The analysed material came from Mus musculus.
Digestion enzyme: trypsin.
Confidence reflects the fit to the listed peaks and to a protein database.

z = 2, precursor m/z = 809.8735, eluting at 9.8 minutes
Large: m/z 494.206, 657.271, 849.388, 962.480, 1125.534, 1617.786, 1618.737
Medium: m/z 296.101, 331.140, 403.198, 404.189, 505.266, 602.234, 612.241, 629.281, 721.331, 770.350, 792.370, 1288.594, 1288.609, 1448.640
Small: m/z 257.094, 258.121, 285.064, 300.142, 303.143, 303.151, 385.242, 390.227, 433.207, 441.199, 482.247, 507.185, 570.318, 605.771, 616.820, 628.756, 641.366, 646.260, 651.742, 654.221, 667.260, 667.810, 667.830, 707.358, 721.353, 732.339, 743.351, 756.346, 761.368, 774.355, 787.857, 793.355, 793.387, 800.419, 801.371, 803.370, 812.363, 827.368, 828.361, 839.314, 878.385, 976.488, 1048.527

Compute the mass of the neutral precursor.
Applying (m/z − 1.00728) × 2 yields 1617.732 Da.

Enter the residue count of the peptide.
The peptide has 14 residues.

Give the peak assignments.
303.151 is a2; 331.140 is b2; 390.227 is y4; 494.206 is b3; 505.266 is y5; 657.271 is b4; 721.331 is y7; 770.350 is b5; 774.355 is y8-H2O; 792.370 is y8; 801.371 is precursor-NH3++; 827.368 is b6; 849.388 is y9; 962.480 is y10; 1125.534 is y11; 1288.609 is y12; 1448.640 is y13; 1618.737 is precursor

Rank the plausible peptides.
(+57.02)-LC(+57.02)YYIGATDDAATK
Confidence: 0.90
Alternatives: nothing close

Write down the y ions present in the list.
y4, y5, y7, y8, y9, y10, y11, y12 and y13.

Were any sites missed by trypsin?
No missed sites.

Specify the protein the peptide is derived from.
Mesencephalic astrocyte-derived neurotrophic factor (Manf, Q9CXI5), residues 71 to 84.

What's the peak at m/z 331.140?
m/z 331.140 corresponds to b2, i.e. the first 2 residues (LC), charge 1+.